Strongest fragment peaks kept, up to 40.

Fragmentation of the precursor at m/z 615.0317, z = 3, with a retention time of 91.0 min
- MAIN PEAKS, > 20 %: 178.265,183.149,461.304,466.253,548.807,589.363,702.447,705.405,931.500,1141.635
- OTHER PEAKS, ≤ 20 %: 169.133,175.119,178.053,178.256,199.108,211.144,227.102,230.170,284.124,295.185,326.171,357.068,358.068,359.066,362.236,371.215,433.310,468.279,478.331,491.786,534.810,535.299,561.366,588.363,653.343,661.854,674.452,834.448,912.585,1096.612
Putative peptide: (tmtpro)-GVQIPLPEGINFVR [0.99]
PTMs: a TMTpro tag on the N-terminus
Chemical formula: C79[13C]7H140N20[15N]2O22
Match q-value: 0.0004
Measured neutral mass: 1842.073 Da
Order not shown by the fragments: P5-L6, G9-I10, N11-V13
Explained peaks: 175.119 [y1]; 535.299 [y4]; 705.405 [y6]; 834.448 [y7]; 931.500 [y8]; 466.253 [y8++]; 1141.635 [y10]; 362.236 [b1]; 461.304 [b2]; 589.363 [b3]; 702.447 [b4]; 912.585 [b6]; 433.310 [a2]; 561.366 [a3]; 674.452 [a4]; 183.149 [internal IP-CO]; 199.108 [internal PE-CO]; 211.144 [internal IP]; 227.102 [internal PE]; 284.124 [internal PEG]

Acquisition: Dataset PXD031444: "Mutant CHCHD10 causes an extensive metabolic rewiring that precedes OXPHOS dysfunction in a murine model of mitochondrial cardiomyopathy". The material is from Mus musculus. Heart tissue was minced, homogenized and lysed in 9 M urea, 50 mM Tris pH 8 with phosphatase and protease inhibitors. LC-MS/MS was run on an Orbitrap Fusion Lumos. Digestion: trypsin. Instrument = Orbitrap Fusion Lumos; fragmentation = HCD.